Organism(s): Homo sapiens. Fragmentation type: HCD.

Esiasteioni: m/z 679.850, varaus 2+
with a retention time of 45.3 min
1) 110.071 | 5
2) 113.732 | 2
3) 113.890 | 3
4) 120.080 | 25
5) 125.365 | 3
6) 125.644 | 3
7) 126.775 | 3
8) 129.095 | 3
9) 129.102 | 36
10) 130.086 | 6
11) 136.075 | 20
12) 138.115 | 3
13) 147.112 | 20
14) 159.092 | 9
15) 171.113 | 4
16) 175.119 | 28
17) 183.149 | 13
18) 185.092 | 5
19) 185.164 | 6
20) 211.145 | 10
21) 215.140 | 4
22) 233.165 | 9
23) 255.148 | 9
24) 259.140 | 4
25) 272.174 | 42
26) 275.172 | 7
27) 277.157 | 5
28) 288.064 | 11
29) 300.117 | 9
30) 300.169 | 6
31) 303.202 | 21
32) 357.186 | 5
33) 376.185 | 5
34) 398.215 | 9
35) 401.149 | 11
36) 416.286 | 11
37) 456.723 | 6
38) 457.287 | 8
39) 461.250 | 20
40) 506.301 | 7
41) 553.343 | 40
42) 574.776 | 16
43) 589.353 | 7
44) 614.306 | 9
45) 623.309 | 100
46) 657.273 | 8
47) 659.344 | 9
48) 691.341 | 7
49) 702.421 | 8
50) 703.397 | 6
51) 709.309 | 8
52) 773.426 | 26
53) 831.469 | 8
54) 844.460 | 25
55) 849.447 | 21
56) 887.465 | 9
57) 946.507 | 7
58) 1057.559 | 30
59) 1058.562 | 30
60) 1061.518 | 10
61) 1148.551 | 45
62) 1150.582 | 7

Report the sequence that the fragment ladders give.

The precursor at m/z 679.850, charge 2+, has a neutral mass of 1357.685 Da.

y ladder (C-terminus first), start = water + proton (19.018):
y1 147.112: +128.094 = K
y 275.172: +128.060 = possibly Q, or A + G (order not shown)
y 461.250: +186.078 = W
y 589.353: +128.103 = K
y 702.421: +113.068 = L/I
y 831.469: +129.048 = E
y 946.507: +115.038 = D
y 1061.518: +115.011 = D
y 1148.551: +87.033 = S
Spacing between the final y ion and MH+: 210.14 = possibly L/I + P (order not shown)

Beginning at a proton (1.007), read the b ions from the N-terminus:
b2 211.145: +210.138 = possibly L/I + P (order not shown)
b 657.273: +446.128 = a gap (residues unknown)

Combined: [210.138]SDDELKW[128.060]K. These steps give only the mass of each gap. Mass does not tell L from I, so L stands for either.

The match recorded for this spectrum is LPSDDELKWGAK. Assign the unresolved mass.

210.138: LP, 210.137 by calculation
128.060: GA, 128.059 by calculation
Its calculated mass is 1357.688 Da, and the precursor gives 1357.685.

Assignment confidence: near certain, 99%
Labelled peaks: 129.10 y1-H2O | 130.09 y1-NH3 | 147.11 y1 | 159.09 imm(W) | 183.15 a2 | 211.15 b2 | 275.17 y3 | 300.12 internal PSD | 461.25 y4 | 574.78 y10^2 | 589.35 y5 | 614.31 y11-H2O^2 | 623.31 y11^2 | 657.27 b6 | 702.42 y6 | 831.47 y7 | 946.51 y8 | 1061.52 y9 | 1148.55 y10